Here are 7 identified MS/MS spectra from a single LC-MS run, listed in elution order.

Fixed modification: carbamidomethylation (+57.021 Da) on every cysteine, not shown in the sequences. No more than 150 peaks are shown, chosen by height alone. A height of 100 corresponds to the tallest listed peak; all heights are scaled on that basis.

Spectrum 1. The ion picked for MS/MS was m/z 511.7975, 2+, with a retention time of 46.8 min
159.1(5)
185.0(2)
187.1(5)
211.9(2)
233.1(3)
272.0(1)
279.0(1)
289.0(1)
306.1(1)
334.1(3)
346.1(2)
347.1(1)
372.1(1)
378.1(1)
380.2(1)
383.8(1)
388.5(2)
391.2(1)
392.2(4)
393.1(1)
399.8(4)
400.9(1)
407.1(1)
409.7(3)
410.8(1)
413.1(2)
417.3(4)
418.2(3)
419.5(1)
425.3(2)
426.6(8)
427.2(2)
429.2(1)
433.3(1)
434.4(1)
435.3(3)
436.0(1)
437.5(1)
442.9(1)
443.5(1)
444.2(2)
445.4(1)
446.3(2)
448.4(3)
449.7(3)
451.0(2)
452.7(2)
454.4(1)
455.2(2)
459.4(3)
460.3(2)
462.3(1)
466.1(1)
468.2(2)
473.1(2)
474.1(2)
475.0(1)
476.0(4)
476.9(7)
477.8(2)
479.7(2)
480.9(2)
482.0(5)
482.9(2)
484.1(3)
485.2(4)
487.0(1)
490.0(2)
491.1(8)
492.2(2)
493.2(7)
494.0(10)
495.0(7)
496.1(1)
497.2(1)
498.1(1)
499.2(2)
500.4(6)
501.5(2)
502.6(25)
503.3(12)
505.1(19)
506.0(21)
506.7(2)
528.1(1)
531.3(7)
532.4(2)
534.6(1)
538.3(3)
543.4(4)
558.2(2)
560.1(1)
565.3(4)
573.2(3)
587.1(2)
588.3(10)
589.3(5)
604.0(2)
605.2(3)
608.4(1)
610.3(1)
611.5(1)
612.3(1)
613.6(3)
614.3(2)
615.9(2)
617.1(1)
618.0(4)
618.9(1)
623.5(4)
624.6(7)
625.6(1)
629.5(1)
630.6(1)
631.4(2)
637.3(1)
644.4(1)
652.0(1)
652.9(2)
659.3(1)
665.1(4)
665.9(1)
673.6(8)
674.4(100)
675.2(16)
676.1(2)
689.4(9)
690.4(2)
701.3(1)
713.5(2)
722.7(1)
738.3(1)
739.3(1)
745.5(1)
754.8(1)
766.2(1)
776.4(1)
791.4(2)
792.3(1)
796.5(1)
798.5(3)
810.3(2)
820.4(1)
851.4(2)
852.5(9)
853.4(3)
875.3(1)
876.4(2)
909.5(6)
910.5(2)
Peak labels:
ion	m/z
b3	334.1
y8^2	426.6
b4	435.3
p-H2O^2	502.6
y5	531.3
y5+i	532.4
y6	588.3
y6+i	589.3
b6	605.2
b7-H2O	674.4
b7-H2O+i	675.2
y7	689.4
y7+i	690.4
y8	852.5
y8+i	853.4
y9	909.5
y9+i	910.5
Best match: LGYTGLSLAK
Conf.: very high

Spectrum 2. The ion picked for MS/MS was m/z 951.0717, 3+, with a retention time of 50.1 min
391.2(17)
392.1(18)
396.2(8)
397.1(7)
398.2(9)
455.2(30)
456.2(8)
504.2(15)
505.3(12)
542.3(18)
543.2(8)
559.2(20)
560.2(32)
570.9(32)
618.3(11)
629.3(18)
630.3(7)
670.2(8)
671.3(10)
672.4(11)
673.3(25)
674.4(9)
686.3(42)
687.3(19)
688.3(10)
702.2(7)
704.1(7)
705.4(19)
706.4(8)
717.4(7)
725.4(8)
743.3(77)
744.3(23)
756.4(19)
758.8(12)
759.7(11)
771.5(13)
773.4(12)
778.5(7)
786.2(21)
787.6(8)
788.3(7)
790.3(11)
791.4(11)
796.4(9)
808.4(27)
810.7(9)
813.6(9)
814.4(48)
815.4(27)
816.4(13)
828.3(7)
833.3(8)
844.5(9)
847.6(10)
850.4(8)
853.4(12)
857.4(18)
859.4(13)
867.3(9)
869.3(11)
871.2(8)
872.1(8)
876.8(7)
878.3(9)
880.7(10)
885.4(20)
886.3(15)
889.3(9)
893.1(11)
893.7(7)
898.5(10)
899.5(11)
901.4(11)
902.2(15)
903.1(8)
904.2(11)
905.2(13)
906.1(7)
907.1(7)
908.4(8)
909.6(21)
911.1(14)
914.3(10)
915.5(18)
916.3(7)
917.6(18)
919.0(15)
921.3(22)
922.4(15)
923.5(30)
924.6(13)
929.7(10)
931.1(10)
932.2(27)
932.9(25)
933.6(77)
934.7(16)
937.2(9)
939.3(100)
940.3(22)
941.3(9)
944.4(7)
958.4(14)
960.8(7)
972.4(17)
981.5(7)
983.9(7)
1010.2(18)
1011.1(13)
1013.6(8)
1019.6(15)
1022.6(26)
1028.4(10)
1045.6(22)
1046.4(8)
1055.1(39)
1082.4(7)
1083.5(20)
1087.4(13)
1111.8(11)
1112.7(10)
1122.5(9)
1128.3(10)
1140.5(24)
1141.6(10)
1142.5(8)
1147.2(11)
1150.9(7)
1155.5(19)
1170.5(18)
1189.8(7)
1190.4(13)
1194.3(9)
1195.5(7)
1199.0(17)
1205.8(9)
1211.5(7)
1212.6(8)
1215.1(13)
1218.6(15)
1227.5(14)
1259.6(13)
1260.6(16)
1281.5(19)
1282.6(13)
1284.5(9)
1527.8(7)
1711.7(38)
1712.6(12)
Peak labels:
ion	m/z
y4	398.2
y5	455.2
y5+i	456.2
y6	542.3
y6+i	543.2
y14^2	570.9
y7	629.3
y7+i	630.3
y8	686.3
y8+i	687.3
y9	743.3
y9+i	744.3
b8-H2O	790.3
y10-H2O	796.4
b8	808.4
y10	814.4
y10+i	815.4
y11	885.4
y21^2	908.4
b9-H2O	921.3
b9-H2O+i	922.4
b9	939.3
y12	972.4
b20^2	983.9
b21^2	1019.6
y23^2	1022.6
b22^2	1055.1
b23^2	1083.5
b24^2	1111.8
y14	1140.5
y14+i	1141.6
y26^2	1150.9
b25^2	1155.5
b26^2	1199.0
y15	1211.5
y28^2	1215.1
b27^2	1227.5
b13	1281.5
b13+i	1282.6
b17	1711.7
b17+i	1712.6
Best match: MYQGAGAEMPGGMDEDAPASAAGGSSGPGPK
Conf.: very high

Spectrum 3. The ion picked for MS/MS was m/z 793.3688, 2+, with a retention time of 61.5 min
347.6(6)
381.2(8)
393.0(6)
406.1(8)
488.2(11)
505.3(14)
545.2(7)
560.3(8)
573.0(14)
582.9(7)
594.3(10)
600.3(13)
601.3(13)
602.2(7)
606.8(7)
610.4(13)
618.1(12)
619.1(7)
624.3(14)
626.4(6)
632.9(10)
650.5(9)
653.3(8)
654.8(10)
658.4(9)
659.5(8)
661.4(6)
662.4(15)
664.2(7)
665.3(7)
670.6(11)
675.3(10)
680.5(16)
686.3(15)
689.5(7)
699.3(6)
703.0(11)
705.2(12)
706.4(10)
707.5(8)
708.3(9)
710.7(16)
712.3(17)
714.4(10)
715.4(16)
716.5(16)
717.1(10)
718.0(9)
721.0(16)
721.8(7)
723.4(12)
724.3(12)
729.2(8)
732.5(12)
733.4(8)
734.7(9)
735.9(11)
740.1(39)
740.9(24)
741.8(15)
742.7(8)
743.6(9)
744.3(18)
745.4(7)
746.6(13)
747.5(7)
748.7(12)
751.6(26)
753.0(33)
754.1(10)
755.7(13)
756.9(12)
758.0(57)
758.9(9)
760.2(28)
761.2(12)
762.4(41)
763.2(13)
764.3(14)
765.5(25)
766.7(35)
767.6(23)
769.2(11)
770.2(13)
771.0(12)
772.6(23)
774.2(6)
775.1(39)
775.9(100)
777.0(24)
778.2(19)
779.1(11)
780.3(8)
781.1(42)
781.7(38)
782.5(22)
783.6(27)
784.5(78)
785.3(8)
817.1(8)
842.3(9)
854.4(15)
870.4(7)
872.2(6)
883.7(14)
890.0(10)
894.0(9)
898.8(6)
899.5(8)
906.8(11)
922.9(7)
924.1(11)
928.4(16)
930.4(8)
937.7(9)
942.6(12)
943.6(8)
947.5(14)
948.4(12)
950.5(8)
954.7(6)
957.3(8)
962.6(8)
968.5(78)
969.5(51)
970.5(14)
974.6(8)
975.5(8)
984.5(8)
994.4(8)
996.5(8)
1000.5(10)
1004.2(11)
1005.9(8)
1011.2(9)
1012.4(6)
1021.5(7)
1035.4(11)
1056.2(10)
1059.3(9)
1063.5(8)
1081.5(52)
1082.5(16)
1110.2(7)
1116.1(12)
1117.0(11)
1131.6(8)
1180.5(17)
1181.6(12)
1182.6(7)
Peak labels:
ion	m/z
y3	381.2
b4	406.1
b5-NH3	488.2
b5	505.3
b6-H2O	600.3
b6-NH3	601.3
b6-NH3+i	602.2
b6	618.1
y5	624.3
p-H2O^2	784.5
y7	854.4
b9	962.6
y8	968.5
y8+i	969.5
y9	1081.5
y9+i	1082.5
b10-NH3	1131.6
y10	1180.5
y10+i	1181.6
Best match: SGNM[Oxidation]VINTEWGSFK
Conf.: very high

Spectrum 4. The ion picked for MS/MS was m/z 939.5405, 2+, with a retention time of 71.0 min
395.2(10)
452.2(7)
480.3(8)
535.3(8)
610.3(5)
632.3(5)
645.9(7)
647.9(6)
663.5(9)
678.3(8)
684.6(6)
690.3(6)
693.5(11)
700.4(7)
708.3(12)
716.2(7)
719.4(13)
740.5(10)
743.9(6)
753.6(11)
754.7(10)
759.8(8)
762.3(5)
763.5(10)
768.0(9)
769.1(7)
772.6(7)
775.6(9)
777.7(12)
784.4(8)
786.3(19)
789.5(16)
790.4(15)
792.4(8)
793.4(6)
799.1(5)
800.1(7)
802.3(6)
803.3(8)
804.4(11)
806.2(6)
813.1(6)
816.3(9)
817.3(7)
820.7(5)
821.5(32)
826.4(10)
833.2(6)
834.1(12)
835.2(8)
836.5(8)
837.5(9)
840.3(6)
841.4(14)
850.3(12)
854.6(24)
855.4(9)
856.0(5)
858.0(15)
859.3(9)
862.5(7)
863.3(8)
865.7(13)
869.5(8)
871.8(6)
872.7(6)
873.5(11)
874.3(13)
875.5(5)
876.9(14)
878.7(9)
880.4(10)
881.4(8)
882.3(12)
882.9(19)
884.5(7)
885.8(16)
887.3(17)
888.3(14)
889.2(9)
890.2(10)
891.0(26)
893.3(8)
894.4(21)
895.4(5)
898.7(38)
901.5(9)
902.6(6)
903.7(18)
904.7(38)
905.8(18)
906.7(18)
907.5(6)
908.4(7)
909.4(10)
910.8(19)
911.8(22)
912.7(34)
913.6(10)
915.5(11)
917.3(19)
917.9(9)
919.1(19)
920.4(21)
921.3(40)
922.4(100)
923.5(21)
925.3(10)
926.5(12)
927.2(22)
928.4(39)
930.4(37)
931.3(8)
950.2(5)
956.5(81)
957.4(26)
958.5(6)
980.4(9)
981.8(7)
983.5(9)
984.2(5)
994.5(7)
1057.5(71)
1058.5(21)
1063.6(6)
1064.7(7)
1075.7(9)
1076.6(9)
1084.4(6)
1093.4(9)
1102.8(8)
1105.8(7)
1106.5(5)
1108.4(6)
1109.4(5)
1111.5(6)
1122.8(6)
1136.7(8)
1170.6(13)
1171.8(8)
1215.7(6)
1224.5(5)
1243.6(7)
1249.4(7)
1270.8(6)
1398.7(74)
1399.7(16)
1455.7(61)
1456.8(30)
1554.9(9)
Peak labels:
ion	m/z
a4	395.2
b5	480.3
b7-H2O	690.3
b7	708.3
y8	762.3
b8	821.5
y9	859.3
b9	922.4
b9+i	923.5
p-H2O^2	930.4
y10	956.5
y10+i	957.4
y11	1057.5
y11+i	1058.5
y12	1170.6
y12+i	1171.8
b12	1215.7
y14	1398.7
y14+i	1399.7
y15	1455.7
y15+i	1456.8
y16	1554.9
Best match: LPLVGPMLTPPVSATSVAK
Conf.: very high

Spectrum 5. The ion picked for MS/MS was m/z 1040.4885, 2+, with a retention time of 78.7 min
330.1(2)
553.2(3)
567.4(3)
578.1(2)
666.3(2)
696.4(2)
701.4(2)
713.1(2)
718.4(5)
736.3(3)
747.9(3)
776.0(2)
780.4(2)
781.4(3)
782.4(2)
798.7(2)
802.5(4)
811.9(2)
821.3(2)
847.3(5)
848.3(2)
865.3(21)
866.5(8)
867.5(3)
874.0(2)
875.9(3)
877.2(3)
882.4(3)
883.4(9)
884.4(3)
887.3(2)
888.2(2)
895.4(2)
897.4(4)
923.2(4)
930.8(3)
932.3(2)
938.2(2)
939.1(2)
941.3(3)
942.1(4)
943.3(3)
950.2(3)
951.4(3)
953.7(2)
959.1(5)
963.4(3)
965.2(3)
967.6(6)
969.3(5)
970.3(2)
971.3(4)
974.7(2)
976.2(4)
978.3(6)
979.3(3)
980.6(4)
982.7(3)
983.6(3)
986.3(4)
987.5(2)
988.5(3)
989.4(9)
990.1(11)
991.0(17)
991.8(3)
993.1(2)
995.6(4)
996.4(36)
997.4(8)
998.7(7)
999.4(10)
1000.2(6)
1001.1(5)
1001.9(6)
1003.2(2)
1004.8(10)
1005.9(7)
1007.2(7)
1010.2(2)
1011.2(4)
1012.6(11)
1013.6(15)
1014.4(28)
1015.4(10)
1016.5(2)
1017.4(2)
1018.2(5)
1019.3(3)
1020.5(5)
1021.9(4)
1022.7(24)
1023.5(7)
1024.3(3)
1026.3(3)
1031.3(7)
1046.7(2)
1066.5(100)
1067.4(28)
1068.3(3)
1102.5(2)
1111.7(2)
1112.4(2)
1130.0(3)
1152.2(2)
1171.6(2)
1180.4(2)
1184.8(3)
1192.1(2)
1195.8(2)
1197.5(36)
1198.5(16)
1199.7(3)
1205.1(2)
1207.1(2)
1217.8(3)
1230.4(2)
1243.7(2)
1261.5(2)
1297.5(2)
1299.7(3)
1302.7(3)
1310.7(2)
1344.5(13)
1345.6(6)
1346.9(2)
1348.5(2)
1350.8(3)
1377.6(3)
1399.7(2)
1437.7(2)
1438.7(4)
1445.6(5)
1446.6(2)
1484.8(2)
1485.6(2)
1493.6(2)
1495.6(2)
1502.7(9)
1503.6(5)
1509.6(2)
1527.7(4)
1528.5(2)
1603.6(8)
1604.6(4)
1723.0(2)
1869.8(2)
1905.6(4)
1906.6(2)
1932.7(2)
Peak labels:
ion	m/z
b3	330.1
y5	553.2
y6	666.3
b7	736.3
y7	781.4
b8-H2O or y8-NH3	865.3
y16^2	875.9
y8	882.4
b8	883.4
b8+i	884.4
y9-H2O	951.4
y9	969.3
y9+i	970.3
y18^2	990.1
b9-H2O	996.4
b9-H2O+i	997.4
b9	1014.4
b9+i	1015.4
y10	1066.5
y10+i	1067.4
y11	1197.5
b12	1299.7
y12	1344.5
y12+i	1345.6
y13	1445.6
y13+i	1446.6
y14-NH3	1485.6
y14	1502.7
y14+i	1503.6
b14-H2O	1509.6
b14	1527.7
b14+i	1528.5
y15	1603.6
y15+i	1604.6
Best match: TDLFTGTFMPSTDLTGGYR
Conf.: very high

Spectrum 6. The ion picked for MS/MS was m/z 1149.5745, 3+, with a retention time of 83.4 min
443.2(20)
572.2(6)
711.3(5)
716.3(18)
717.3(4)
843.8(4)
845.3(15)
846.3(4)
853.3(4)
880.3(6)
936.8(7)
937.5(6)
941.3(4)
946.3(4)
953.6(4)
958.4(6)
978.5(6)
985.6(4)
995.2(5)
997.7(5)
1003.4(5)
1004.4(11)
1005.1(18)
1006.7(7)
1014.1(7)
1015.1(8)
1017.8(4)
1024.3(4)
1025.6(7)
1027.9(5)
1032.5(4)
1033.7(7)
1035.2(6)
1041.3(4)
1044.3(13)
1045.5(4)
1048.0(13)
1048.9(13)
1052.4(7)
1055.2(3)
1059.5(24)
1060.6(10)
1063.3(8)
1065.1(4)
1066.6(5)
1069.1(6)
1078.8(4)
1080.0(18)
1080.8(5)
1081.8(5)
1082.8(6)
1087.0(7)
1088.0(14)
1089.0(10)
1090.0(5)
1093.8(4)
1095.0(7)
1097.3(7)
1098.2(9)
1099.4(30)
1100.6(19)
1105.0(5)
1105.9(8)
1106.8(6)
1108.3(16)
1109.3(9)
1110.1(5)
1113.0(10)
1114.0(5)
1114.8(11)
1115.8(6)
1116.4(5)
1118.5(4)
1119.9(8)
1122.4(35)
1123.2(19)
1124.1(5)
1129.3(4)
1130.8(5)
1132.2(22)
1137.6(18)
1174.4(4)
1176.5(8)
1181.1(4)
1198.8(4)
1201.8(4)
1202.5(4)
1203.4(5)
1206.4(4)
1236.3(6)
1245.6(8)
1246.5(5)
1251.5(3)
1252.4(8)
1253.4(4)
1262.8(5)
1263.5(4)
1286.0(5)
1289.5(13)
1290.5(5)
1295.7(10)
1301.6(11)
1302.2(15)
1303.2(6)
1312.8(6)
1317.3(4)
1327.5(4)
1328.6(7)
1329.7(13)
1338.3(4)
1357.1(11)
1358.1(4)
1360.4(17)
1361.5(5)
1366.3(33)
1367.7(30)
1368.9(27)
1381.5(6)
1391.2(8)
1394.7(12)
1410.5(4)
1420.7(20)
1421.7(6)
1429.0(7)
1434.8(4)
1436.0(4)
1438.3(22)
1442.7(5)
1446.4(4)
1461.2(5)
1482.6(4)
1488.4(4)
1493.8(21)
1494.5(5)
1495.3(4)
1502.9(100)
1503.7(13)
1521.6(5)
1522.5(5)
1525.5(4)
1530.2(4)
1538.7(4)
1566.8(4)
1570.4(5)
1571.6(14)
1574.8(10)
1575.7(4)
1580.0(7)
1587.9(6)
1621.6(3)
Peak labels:
ion	m/z
y4	443.2
y5	572.2
y7	716.3
y7+i	717.3
y8	845.3
y8+i	846.3
y9	958.4
y19-H2O^2	1005.1
b20^2	1044.3
b21^2	1080.0
y31^3	1088.0
y21-H2O^2	1098.2
b11-NH3	1118.5
b22^2	1137.6
y11	1174.4
y12	1289.5
y12+i	1290.5
b25^2	1301.6
y13	1360.4
y13+i	1361.5
b26^2	1366.3
b27^2	1394.7
b14	1420.7
b14+i	1421.7
b28^2 or y27-H2O^2	1438.3
b29-H2O^2	1493.8
b29^2	1502.9
y15	1574.8
y15+i	1575.7
Best match: GQSPLAIFPSHVADPEIITIADSEIEGSEPGNR
Conf.: very high

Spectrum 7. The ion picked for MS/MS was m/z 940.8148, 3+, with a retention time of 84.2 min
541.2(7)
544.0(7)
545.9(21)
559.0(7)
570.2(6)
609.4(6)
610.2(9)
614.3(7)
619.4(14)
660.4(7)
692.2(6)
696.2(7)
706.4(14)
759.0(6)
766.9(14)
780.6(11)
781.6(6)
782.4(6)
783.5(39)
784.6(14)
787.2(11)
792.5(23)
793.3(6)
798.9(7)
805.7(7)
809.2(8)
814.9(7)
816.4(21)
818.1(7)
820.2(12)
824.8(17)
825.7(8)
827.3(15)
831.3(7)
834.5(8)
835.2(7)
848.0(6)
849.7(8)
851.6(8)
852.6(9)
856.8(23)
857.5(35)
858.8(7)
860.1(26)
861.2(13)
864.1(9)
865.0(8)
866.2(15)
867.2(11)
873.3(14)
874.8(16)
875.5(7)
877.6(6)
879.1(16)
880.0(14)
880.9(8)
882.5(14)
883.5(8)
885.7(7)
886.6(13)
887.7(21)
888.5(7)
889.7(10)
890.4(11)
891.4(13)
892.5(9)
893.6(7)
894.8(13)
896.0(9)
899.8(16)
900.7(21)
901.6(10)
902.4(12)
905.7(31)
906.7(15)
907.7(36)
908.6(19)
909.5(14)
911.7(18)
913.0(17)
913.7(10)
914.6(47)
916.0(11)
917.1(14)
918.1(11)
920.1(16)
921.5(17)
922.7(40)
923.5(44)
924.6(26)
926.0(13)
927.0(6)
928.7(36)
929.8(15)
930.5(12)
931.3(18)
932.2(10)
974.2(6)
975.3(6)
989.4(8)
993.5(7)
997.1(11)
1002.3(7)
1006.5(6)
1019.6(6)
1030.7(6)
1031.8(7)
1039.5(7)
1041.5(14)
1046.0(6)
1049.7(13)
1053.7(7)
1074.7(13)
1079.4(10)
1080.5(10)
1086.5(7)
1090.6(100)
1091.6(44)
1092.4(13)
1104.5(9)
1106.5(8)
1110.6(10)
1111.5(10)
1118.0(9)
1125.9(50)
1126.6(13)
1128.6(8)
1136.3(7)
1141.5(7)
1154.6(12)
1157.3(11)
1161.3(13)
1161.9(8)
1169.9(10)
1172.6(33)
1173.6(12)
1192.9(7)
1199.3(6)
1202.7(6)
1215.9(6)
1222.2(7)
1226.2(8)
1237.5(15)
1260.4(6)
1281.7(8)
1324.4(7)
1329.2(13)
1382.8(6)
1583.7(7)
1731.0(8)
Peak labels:
ion	m/z
y5	619.4
y6	706.4
b17-H2O^2	783.5
b17^2	792.5
b18^2	866.2
y16^2	890.4
b19-H2O^2	905.7
b19^2	914.6
y9	993.5
b12	1041.5
y10	1090.6
y10+i	1091.6
y20^2	1104.5
b13-H2O	1154.6
b13	1172.6
b13+i	1173.6
y11	1237.5
b15	1382.8
b17	1583.7
b18	1731.0
Best match: AAAAGGITTLVDMPLNSFPSTVSEETLK
Conf.: high

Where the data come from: Protease used: trypsin. Fragmentation: CID. Expect fragment mass errors of up to 0.5 m/z.